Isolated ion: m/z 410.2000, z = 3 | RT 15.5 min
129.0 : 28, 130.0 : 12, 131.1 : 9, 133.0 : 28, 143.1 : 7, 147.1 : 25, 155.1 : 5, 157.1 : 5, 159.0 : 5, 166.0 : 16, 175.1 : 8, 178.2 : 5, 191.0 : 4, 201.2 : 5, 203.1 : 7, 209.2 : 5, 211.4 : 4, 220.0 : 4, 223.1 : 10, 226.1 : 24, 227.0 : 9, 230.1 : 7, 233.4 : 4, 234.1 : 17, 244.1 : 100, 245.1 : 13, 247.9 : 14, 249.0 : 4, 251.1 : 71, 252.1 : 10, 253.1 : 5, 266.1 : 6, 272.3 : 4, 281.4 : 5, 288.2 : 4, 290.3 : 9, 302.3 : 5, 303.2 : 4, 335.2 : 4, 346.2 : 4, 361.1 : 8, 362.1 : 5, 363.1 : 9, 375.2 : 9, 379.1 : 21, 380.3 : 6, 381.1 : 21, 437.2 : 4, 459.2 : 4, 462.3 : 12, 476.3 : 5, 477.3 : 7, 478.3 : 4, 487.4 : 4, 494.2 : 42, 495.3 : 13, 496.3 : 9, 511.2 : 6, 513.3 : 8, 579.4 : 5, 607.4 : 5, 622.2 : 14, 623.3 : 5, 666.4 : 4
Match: LHQDIC[Carbamidomethyl]SMPK
Estimated probability: 0.99
Next best: nothing close
Modified residues: carbamidomethylation on C6; Formula: C51H85N15O16S2; Calculated mass: 1227.5740 Da; Precursor mass error: +3.4 ppm; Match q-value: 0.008; Precursor neutral mass: 1227.578 Da
Peak labels: y2 (244.1), b2 (251.1), b4 (494.2), y1 (147.1), y2-H2O (226.1), b3 (379.1), y5 (622.2), b4 isotope (495.3), y4 (462.3), a2 (223.1), y3 (375.2), b3-H2O (361.1), b3 isotope (380.3), b5 (607.4), y5 isotope (623.3)

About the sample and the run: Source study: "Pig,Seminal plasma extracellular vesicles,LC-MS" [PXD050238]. The origin of the sample is Sus scrofa domesticus. The digest was prepared with trypsin. Note that the data were acquired on Orbitrap Fusion with HCD fragmentation. Fragment masses are of low resolution, good to about 0.5 m/z.